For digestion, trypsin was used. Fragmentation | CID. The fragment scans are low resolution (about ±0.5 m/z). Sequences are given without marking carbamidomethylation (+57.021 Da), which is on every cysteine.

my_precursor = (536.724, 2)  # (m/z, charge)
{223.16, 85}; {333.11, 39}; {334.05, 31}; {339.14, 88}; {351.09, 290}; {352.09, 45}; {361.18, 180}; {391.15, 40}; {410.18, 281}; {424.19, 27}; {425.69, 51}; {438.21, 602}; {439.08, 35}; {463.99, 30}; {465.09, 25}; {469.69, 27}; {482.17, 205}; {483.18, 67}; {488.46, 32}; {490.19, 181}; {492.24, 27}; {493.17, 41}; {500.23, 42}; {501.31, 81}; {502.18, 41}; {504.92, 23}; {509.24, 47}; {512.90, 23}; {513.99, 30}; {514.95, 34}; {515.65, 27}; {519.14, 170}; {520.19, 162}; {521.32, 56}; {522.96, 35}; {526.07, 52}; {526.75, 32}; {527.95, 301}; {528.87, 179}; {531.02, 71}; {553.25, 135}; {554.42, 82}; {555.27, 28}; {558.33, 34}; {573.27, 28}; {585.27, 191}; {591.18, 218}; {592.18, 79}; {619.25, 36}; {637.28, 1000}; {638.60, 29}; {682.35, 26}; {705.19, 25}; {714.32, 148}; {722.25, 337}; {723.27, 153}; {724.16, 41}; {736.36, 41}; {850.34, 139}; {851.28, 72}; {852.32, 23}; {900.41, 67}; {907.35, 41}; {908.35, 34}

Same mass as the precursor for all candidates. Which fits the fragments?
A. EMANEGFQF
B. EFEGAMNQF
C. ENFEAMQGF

C, namely ENFEAMQGF. Counting the matched b and y ions gives 1 for A, 1 for B and 11 for C.

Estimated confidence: 99%
Ions assigned: 223.16 (y2) | 333.11 (y3-H2O) | 351.09 (y3) | 352.09 (y3 M+1) | 391.15 (b3) | 482.17 (y4) | 483.18 (y4 M+1) | 520.19 (b4) | 521.32 (b4 M+1) | 527.95 (prec-H2O++) | 553.25 (y5) | 573.27 (b5-H2O) | 591.18 (b5) | 592.18 (b5 M+1) | 682.35 (y6) | 705.19 (b6-NH3) | 722.25 (b6) | 723.27 (b6 M+1) | 850.34 (b7) | 851.28 (b7 M+1) | 907.35 (b8)